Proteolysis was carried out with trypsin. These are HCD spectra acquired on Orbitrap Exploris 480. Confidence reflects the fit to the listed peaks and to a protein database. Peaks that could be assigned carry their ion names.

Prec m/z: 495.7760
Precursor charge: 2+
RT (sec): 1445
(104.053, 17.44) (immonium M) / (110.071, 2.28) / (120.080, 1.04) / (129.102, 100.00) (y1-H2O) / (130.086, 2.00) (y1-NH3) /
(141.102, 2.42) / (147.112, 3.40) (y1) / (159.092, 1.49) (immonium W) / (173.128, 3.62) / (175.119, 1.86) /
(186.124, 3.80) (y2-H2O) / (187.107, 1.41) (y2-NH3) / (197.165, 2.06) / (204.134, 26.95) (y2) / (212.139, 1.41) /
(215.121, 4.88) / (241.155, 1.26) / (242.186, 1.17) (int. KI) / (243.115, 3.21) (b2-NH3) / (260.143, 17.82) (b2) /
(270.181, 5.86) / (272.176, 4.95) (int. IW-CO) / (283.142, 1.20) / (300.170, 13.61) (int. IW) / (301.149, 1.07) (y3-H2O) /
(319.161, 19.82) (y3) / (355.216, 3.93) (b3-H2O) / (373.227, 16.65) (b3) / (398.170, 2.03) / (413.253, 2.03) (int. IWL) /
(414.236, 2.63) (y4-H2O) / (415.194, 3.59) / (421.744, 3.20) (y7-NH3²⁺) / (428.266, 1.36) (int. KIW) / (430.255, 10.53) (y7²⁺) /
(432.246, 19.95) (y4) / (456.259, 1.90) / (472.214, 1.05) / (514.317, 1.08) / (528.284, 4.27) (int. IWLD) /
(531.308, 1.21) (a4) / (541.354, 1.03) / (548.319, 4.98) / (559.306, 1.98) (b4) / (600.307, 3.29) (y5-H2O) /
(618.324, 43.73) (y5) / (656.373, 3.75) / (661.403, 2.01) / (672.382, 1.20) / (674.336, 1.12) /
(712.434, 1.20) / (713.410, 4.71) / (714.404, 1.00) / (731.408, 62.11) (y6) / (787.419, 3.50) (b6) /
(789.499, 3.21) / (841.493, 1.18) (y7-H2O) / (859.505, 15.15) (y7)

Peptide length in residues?
Length: 8 residues.

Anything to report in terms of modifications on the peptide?
Modifications to report: none.

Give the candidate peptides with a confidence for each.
{"MKIWLDGK": "99%"}

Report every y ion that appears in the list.
y1, y2, y3, y4, y5, y6 and y7.

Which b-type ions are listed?
b2, b3, b4 and b6.

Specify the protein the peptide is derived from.
Branched-chain-amino-acid aminotransferase (ilvE, B2UQ25), residues 1 to 8.

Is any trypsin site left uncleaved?
No cut occurred after K2, so the count is 1.